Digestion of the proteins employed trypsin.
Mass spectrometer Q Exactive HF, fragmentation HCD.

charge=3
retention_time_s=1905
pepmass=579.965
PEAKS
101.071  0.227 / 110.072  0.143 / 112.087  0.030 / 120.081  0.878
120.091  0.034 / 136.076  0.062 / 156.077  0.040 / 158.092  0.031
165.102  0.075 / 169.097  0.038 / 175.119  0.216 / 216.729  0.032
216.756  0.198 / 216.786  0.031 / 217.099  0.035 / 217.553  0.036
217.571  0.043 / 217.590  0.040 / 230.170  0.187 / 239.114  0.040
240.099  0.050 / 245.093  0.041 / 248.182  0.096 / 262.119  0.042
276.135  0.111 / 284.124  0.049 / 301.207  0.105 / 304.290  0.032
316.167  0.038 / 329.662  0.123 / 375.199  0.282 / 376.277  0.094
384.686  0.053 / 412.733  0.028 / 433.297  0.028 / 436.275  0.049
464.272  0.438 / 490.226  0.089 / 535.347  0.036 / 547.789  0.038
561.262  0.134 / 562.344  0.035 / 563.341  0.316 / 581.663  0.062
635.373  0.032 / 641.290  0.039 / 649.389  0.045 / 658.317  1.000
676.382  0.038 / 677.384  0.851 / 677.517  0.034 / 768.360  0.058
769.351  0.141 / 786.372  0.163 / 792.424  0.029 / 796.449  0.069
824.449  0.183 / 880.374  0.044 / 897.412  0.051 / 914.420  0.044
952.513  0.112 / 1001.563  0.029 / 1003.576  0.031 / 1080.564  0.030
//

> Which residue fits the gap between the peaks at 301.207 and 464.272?
The gap comes to 163.065. The residue that fits is tyrosine (Y), residue mass 163.063.

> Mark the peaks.
175.119	y(1) +R
375.199	y(3) +AE
490.226	y(4) +D
561.262	y(5) +A
658.317	y(6) +P
329.662	y(6)(2+)
786.372	y(7) +Q
301.207	b(1) +(tmt)-A
464.272	b(2) +Y
563.341	b(3) +V
677.384	b(4) +N
824.449	b(5) +F
952.513	b(6) +Q
1080.564	b(7) +Q
158.092	y(1)-NH3
641.290	y(6)-NH3
768.360	y(7)-H2O
769.351	y(7)-NH3
384.686	y(7)-H2O(2+)
897.412	y(8)-NH3
436.275	a(2)
535.347	a(3)
649.389	a(4)
169.097	internal-PA
262.119	internal-NF
276.135	internal-FQ
284.124	internal-PAD
101.071	imm. Q
112.087	imm. R-NH3
120.081	imm. F
136.076	imm. Y
230.170	whole tag

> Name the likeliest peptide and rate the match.
(tmt)-AYVNFQQPADAER
Confidence: very high, 99%
Competing matches: none in contention

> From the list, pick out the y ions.
y1, y3, y4, y5, y6 and y7.

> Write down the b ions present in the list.
b1, b2, b3, b4, b5, b6 and b7.

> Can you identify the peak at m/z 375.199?
The m/z 375.199 peak is y(3), meaning the last 3 residues (AER), charge 1+.